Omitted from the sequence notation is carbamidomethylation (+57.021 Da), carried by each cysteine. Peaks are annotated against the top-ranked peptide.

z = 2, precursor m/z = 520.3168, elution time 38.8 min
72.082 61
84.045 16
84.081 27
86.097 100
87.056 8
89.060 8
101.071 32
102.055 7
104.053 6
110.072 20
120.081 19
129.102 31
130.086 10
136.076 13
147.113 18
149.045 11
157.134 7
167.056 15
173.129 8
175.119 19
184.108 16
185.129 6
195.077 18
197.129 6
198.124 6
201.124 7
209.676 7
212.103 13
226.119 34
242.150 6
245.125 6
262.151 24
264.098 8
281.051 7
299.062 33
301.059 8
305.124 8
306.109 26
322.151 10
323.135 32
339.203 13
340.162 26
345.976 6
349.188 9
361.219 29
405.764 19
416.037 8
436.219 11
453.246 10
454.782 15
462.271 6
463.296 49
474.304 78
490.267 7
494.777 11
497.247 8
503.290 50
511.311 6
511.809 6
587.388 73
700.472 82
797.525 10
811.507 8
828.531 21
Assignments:
175.12	y(1)
262.15	y(2)
361.22	y(3)
474.30	y(4)
587.39	y(5)
700.47	y(6)
828.53	y(7)
463.30	y(8)++
212.10	b(2)
340.16	b(3)
453.25	b(4)
245.13	y(2)-NH3
811.51	y(7)-NH3
405.76	y(7)-H2O++
454.78	y(8)-NH3++
195.08	b(2)-NH3
322.15	b(3)-H2O
323.14	b(3)-NH3
436.22	b(4)-NH3
87.06	a(1)
184.11	a(2)
511.31	parent-H2O++
511.81	parent-NH3++
198.12	PQ-CO internal
226.12	PQ internal
242.15	QL internal
339.20	PQL internal
72.08	immonium V
84.05	immonium Q-NH3
86.10	immonium L/I
101.07	immonium Q
Top candidate: NPQLILVSR
Probability: 65%
Lower-ranked matches: NPQLLLVSR (prob. 35%)
The I/L forms fit the peaks equally well.
Measured neutral mass: 1038.619 Da

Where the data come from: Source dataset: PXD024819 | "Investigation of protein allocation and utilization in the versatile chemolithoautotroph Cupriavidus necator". The sample was prepared from Cupriavidus necator H16. Experimental condition: strain: H16 (DSM 428); genome: GCA_000009285.2; material: whole cells; setting: chemostat steady state; medium: minimal medium, ammonium limitation (fructose carbon source); dilution rate: 0.25 per hour. Protease: trypsin. Acquisition details: instrument Q Exactive HF, fragmentation HCD.